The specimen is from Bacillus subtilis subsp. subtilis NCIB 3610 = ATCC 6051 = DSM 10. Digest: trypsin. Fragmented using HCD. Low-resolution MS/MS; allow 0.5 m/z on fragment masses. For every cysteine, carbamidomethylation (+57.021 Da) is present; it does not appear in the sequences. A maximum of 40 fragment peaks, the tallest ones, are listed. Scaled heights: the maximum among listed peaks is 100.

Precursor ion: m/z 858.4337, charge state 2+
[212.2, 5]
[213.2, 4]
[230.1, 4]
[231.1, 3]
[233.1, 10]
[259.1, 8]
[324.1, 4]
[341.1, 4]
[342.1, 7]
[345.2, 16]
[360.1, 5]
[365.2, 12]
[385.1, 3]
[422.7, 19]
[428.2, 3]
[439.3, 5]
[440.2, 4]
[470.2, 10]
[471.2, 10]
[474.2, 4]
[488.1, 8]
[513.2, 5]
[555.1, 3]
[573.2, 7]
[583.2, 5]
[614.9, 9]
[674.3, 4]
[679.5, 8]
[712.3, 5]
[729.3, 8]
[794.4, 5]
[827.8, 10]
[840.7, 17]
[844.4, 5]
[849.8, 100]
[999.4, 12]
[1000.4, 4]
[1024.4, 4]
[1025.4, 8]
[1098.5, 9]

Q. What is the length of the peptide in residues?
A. Its length is 15 residues.

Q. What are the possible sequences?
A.
  QTEEIVGDDRVEGLR 99%

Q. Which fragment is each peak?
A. y3 = 345.2; y4 = 474.2; y6 = 729.3; y7 = 844.4; y7²⁺ = 422.7; y11²⁺ = 614.9; y12²⁺ = 679.5; y14²⁺ = 794.4; b2 = 230.1; b4 = 488.1; y6-NH3 = 712.3; y9-NH3 = 999.4; y10-NH3 = 1098.5; b3-H2O = 341.1; b3-NH3 = 342.1; b4-H2O = 470.2; b5-H2O = 583.2; b4-NH3 or y8-H2O²⁺ = 471.2; precursor-H2O²⁺ = 849.8; y9-NH3 iso1 = 1000.4

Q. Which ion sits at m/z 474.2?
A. The ion at m/z 474.2 is y4, corresponding to the last 4 residues (EGLR), charge 1+.

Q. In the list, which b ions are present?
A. b2 and b4.